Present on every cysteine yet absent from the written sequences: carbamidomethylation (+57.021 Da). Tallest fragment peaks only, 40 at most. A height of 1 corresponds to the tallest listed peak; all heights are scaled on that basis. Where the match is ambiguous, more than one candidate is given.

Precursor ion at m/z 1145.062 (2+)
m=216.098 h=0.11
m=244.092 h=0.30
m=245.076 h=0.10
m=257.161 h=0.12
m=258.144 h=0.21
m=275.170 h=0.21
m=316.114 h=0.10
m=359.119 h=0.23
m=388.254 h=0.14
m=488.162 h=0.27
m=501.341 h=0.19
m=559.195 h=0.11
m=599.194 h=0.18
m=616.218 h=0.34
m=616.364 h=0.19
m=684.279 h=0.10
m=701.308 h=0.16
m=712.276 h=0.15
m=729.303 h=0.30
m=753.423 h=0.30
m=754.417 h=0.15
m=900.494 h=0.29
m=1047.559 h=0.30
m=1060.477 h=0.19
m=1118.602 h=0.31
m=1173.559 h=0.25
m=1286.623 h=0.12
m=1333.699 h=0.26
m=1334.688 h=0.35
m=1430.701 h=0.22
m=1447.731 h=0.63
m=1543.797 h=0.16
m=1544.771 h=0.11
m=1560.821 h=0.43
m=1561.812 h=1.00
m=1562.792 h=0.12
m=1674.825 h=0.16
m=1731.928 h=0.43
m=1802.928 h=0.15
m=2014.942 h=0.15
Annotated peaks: a2 at 216.098, b2 at 244.092, int. ED at 245.076, y2-H2O at 257.161, y2-NH3 at 258.144, y2 at 275.170, int. DEA at 316.114, b3 at 359.119, y3 at 388.254, b4 at 488.162, y4 at 501.341, b5 at 559.195, b6-NH3 at 599.194, b6 at 616.218, y5 at 616.364, a7 at 701.308, b7-NH3 at 712.276, b7 at 729.303, y6 at 753.423, y7 at 900.494, y8 at 1047.559, y9 at 1118.602, y11 at 1333.699, y12-NH3 at 1430.701, y12 at 1447.731, y13-NH3 at 1543.797, y13 at 1560.821, b18 at 2014.942
Ranking:
* NEDEAGILNSQAFFHDLIQK	near certain
PTMs: none; Elemental formula: C101H153N27O34; Calculated mass: 2288.1073 Da; Explained intensity: 67%; Cleavages seen: 16 of 19; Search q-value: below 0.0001; From protein: Acyl-protein thioesterase 1 (SMACR_05471, A0A8S8ZH91); Position in protein: 90-109; Protein's organism: Sordaria macrospora; Order taken from the database: N1-E2, S10-Q11, Q19-K20

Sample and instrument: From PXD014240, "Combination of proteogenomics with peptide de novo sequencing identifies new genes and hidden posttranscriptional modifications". Species of origin: Sordaria macrospora. Experimental condition: strain: R19027 (wild type); genotype: wild type; genome: PRJNA391581; material: mycelium; time: 7 days; medium: BMM liquid medium; method: trypsin digestion, pH 8. Enzyme used for proteolysis: trypsin.